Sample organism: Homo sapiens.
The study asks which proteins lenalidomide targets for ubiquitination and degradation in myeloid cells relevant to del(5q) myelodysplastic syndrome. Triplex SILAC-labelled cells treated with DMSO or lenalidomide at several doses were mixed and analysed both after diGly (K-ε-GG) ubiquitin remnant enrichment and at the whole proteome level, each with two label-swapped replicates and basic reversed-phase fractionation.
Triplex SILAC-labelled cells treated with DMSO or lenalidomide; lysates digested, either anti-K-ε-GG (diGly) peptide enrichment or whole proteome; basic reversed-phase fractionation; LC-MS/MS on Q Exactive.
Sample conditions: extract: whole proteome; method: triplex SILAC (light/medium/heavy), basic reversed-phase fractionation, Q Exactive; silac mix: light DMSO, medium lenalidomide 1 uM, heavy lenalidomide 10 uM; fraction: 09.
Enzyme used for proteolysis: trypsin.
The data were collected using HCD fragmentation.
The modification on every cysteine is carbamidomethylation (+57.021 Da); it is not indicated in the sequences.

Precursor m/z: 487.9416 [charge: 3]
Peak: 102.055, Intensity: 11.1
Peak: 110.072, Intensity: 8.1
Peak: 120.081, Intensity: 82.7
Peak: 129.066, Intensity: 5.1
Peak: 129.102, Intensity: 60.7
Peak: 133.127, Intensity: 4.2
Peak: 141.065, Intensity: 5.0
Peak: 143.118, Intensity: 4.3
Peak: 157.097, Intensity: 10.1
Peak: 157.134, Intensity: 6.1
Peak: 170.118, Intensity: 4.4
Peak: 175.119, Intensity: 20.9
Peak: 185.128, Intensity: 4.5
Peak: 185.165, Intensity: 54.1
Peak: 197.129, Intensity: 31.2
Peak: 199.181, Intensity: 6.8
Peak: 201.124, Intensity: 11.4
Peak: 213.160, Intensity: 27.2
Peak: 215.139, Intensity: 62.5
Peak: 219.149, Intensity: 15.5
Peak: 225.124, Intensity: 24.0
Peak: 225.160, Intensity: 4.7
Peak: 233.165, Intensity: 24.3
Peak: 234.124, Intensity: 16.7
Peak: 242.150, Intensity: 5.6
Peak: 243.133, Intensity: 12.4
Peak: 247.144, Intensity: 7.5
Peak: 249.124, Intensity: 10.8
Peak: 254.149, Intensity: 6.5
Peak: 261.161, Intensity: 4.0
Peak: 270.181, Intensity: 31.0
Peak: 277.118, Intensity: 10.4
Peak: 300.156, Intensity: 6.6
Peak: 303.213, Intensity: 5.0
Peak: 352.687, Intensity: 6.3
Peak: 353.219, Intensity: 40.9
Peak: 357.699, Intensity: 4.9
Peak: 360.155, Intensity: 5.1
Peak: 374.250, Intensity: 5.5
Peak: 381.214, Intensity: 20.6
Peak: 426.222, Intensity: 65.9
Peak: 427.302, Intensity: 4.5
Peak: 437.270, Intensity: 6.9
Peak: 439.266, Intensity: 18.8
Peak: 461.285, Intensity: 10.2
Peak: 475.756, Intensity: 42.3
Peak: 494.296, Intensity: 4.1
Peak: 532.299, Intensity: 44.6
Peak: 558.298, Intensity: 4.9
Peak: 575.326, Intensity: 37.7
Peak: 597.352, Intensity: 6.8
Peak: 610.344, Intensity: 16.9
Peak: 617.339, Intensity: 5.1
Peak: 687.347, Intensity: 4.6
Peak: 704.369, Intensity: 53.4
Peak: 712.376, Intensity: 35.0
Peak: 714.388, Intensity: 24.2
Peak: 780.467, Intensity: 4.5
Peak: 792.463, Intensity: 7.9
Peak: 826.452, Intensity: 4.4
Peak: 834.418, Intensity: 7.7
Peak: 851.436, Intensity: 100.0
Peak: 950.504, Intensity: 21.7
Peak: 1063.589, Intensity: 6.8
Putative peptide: ELGVLVFENSAKR
Match confidence: 0.99
Mods: none | Elemental formula: C65H108N18O20 | Source protein: General transcription factor IIH subunit 4 (GTF2H4, Q92759) | Taxon: Homo sapiens | Observed mass: 1460.803 Da | Order not fixed by the main ion series: E1-L2
Ion assignments:
* 175.119 = y1
* 303.213 = y2
* 374.250 = y3
* 461.285 = y4
* 575.326 = y5
* 704.369 = y6
* 352.687 = y6++
* 851.436 = y7
* 426.222 = y7++
* 950.504 = y8
* 475.756 = y8++
* 1063.589 = y9
* 532.299 = y9++
* 610.344 = y11++
* 243.133 = b2
* 300.156 = b3
* 558.298 = y5-NH3
* 687.347 = y6-NH3
* 834.418 = y7-NH3
* 225.124 = b2-H2O
* 381.214 = b4-H2O
* 494.296 = b5-H2O
* 102.055 = a1
* 215.139 = a2
* 129.102 = internal-GV-CO
* 157.097 = internal-GV
* 185.165 = internal-VL-CO
* 213.160 = internal-VL
* 219.149 = internal-VF-CO
* 247.144 = internal-VF
* 249.124 = internal-FE-CO
* 270.181 = internal-LGV
* 277.118 = internal-FE
* 120.081 = immonium F